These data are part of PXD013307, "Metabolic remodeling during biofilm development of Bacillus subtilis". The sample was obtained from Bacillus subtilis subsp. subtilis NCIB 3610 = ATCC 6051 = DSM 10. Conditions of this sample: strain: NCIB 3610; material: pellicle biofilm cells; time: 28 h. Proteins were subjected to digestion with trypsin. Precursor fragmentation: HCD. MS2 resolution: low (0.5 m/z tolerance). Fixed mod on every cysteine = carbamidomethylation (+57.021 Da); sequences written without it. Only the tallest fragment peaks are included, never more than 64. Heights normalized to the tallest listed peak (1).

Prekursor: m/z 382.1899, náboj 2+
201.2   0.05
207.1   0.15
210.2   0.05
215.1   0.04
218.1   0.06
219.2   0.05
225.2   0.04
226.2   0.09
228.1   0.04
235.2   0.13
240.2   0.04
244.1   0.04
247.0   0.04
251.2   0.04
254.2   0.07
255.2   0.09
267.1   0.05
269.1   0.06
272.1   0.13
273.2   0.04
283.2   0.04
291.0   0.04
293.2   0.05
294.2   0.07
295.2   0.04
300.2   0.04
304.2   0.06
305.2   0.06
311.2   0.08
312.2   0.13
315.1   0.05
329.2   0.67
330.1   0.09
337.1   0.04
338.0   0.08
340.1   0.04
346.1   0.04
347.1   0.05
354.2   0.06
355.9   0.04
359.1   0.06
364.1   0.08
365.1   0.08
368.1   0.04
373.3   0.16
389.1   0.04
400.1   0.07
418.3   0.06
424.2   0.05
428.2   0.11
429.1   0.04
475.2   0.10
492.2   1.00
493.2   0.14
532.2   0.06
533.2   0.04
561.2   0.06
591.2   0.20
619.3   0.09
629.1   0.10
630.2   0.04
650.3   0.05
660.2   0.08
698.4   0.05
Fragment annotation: y3 = 329.2, y4 = 492.2, y5 = 591.2, y3-NH3 = 312.2, a3 = 244.1, b3 or y2 = 272.1, y4-NH3 or b5-NH3 = 475.2, parent-H2O^2+ = 373.3, y4 iso1 = 493.2
Possible peptides: {"GDVYGPR": "98%"}
Formula: C33H50N10O11
Bond coverage: 3 of 6
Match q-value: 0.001
Protein match: Probable xanthine dehydrogenase subunit D (pucD, O32144)
Taxon: Bacillus subtilis
Measured neutral mass: 762.365 Da
Residues whose order the peaks leave open: G1-D2, G5-R7